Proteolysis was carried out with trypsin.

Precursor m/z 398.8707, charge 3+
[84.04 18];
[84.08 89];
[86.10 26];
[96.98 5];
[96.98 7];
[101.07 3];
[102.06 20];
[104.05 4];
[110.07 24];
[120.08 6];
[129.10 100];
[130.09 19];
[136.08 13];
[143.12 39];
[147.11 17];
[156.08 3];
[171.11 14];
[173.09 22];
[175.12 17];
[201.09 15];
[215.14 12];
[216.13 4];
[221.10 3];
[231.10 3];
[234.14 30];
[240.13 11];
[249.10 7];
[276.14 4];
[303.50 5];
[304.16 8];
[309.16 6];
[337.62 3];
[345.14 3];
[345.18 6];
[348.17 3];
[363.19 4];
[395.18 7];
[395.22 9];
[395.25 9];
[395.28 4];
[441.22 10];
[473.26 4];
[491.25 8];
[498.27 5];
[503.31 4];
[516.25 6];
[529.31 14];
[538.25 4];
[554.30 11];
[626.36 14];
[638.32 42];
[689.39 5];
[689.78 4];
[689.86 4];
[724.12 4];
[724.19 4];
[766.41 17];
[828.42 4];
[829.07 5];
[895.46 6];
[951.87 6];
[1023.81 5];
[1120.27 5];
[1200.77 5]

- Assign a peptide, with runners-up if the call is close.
  VAEEKFQESK [very strong]

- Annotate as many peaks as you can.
  84.04 imm. E-H2O | 84.08 imm. K-NH3 | 101.07 imm. Q | 102.06 imm. E | 120.08 imm. F | 129.10 y1-H2O | 130.09 y1-NH3 | 143.12 a2 | 147.11 y1 | 171.11 b2 | 173.09 y3-H2O++ | 216.13 y2-H2O | 234.14 y2 | 345.14 int(QES) | 345.18 y3-H2O | 363.19 y3 | 491.25 y4 | 638.32 y5 | 766.41 y6 | 895.46 y7

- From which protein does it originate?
  Sh3-containing grb2-like protein 3 (Endophilin III) (A0A5K4ECE5), residues 210 to 219; number of other genes with the same peptide: 1.

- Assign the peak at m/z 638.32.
  m/z 638.32, ion y5, the last 5 residues (FQESK), charge 1+.

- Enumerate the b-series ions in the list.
  b2.

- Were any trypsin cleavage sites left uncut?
  The number of missed sites is 1: after K5.